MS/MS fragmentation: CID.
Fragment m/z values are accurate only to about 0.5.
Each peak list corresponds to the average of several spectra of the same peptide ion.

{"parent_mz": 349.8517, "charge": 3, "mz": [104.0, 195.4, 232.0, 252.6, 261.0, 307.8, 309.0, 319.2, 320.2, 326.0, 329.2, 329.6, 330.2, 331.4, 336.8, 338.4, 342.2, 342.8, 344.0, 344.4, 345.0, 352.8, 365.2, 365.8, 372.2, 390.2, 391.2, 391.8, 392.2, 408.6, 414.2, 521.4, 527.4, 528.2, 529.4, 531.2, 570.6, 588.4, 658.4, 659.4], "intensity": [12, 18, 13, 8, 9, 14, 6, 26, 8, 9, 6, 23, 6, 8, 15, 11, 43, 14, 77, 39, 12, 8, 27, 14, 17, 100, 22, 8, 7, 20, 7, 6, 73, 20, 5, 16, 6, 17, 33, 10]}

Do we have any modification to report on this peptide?
The answer is no.

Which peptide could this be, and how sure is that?
1. HIYLMASGR (prob. 99%)

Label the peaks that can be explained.
390.2 y4, 344.0 precursor-H2O 3+, 527.4 b4, 658.4 b5, 365.2 b6 2+, 319.2 y3, 329.6 b5 2+, 391.2 y4 isotope, 408.6 b7 2+, 372.2 y4-H2O, 104.0 M immonium, 659.4 b5 isotope, 414.2 b3, 521.4 y5

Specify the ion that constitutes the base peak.
At m/z 390.2 the ion is y4, which denotes the last 4 residues (ASGR), charge 1+.

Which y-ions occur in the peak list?
y3, y4 and y5.